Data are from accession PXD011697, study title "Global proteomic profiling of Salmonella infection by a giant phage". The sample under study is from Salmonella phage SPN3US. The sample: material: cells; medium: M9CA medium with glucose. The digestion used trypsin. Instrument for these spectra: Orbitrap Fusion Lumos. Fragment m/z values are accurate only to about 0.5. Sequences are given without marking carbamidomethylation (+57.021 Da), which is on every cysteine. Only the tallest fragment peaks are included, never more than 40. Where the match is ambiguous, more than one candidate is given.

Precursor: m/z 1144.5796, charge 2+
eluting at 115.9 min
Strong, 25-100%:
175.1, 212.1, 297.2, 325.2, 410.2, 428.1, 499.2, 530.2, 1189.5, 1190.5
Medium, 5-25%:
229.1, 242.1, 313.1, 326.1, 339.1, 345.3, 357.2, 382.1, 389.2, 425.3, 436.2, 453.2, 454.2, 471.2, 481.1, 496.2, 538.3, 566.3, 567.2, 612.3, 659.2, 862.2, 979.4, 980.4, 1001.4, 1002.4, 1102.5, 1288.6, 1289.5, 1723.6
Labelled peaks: 175.1 (y1), 242.1 (b3), 313.1 (b4), 345.3 (y3), 410.2 (b5-18), 428.1 (b5), 471.2 (a6), 481.1 (b6-18), 499.2 (b6), 530.2 (y5), 612.3 (b7), 659.2 (y6), 979.4 (y19-18^2), 1001.4 (y10), 1102.5 (y11), 1189.5 (y12), 1288.6 (y13)
Likeliest peptide: AGLADAICDLVSTGATLEANGLR, probability 0.99
PTMs: only the fixed ones | Elemental formula: C95H162N28O35S | Cleavages seen: 13 of 22 | Residues the ladder does not order: A1-L3, C8-L10, G14-L17, A19-N20, G21-L22